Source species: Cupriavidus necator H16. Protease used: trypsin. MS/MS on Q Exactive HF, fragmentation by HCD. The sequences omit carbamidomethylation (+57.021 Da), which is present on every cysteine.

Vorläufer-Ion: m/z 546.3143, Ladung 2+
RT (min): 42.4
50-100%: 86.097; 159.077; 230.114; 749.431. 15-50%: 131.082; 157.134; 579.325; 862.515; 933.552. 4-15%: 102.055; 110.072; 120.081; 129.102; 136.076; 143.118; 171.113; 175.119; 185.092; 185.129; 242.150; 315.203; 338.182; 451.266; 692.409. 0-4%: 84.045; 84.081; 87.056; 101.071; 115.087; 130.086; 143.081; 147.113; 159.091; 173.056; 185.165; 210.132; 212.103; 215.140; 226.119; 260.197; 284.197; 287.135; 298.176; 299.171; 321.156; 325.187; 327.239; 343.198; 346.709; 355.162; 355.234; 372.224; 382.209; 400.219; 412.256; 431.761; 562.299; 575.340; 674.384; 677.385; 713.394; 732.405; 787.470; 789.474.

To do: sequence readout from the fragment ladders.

The precursor's neutral mass is 1090.614 Da, given m/z 546.3143 and charge 2+.

The y-ion series, read from the C-terminus, with a start of 19.018 (water plus a proton):
y1 175.119: +156.101 = R
y2 338.182: +163.063 = Y
y3 451.266: +113.084 = L/I
y4 579.325: +128.059 = Q
y5 692.409: +113.084 = L/I
y6 749.431: +57.022 = G
y7 862.515: +113.084 = L/I
y8 933.552: +71.037 = A
Delta (MH+ - last y): 158.07 = maybe A + S, or G + T; order not shown

Stepping through the b ions from the N-terminus, beginning from a proton (1.007):
b2 159.077: +158.070 = maybe A + S, or G + T; order not shown
b3 230.114: +71.037 = A
b4 343.198: +113.084 = L/I
b5 400.219: +57.021 = G

From these steps alone: (158.070 Da)ALGLQLYR. L stands for leucine or isoleucine, which have the same mass.

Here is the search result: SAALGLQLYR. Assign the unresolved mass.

SA weighs 158.069, for the gap of 158.070.
Whole peptide: calculated 1090.613 Da, measured 1090.614.

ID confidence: firm
Marked peaks:
84.045  Q-NH3 immonium
86.097  L/I immonium
101.071  Q immonium
115.087  int. AA-CO
131.082  a2
136.076  Y immonium
143.081  int. AA
143.118  int. LG-CO
157.134  int. AL-CO
159.077  b2
171.113  int. LG
175.119  y1
185.129  int. AL
212.103  b3-H2O
230.114  b3
242.150  int. LQ
284.197  int. LGL
299.171  int. GLQ
315.203  a4
321.156  y2-NH3
325.187  b4-H2O
338.182  y2
343.198  b4
346.709  y5^2+
355.234  int. LQL
372.224  a5
382.209  b5-H2O
400.219  b5
412.256  int. LGLQ
431.761  y7^2+
451.266  y3
562.299  y4-NH3
579.325  y4
692.409  y5
732.405  y6-NH3
749.431  y6
862.515  y7
933.552  y8